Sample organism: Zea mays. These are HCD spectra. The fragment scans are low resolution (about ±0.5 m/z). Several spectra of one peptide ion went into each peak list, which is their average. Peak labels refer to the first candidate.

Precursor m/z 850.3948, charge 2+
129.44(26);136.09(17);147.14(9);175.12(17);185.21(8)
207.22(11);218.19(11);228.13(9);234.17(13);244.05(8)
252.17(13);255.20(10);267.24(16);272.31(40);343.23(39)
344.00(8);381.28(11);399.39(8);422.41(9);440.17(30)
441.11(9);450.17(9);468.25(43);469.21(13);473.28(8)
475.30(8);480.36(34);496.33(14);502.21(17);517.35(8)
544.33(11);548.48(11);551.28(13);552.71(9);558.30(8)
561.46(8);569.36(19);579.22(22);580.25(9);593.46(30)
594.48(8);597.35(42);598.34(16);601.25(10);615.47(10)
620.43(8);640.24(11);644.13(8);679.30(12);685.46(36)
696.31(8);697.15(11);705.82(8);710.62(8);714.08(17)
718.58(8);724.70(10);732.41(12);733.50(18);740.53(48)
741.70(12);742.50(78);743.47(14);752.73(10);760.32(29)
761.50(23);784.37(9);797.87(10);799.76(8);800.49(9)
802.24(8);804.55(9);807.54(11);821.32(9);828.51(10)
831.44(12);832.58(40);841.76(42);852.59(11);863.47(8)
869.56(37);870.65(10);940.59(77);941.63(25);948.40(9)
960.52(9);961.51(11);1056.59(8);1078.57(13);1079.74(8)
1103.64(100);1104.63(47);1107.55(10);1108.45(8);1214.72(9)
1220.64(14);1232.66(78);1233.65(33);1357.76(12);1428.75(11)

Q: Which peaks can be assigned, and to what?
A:
  175.12 y1 +R
  272.31 y2 +P
  343.23 y3 +A
  480.36 y4 +H
  593.46 y5 +L
  740.53 y6 +F
  869.56 y7 +E
  940.59 y8 +A
  1103.64 y9 +Y
  1232.66 y10 +E
  685.46 y11(2+) +H
  714.08 y12(2+) +G
  742.50 y13(2+) +G
  799.76 y14(2+) +D
  468.25 b5
  597.35 b6 +E
  760.32 b7 +Y
  831.44 b8 +A
  960.52 b9 +E
  1107.55 b10 +F
  1220.64 b11 +L
  1357.76 b12 +H
  1428.75 b13 +A
  255.20 y2-17
  1214.72 y10-18
  450.17 b5-18
  579.22 b6-18
  569.36 a6
  732.41 a7
  841.76 parent-18(2+)
  136.09 imm Y
  469.21 b5 M+1
  580.25 b6-18 M+1
  594.48 y5 M+1
  598.34 b6 M+1
  741.70 y6 M+1
  870.65 y7 M+1
  941.63 y8 M+1
  1104.63 y9 M+1
  1108.45 b10 M+1
  1233.65 y10 M+1

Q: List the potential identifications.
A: TDGGHEYAEFLHAPR - 99%

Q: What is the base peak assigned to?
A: What appears at m/z 1103.64 is y9, namely the last 9 residues (YAEFLHAPR), charge 1+.

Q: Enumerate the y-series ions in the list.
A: y1, y2, y3, y4, y5, y6, y7, y8, y9, y10, y11, y12, y13 and y14.

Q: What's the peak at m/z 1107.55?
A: It is b10 at m/z 1107.55: the first 10 residues (TDGGHEYAEF), charge 1+.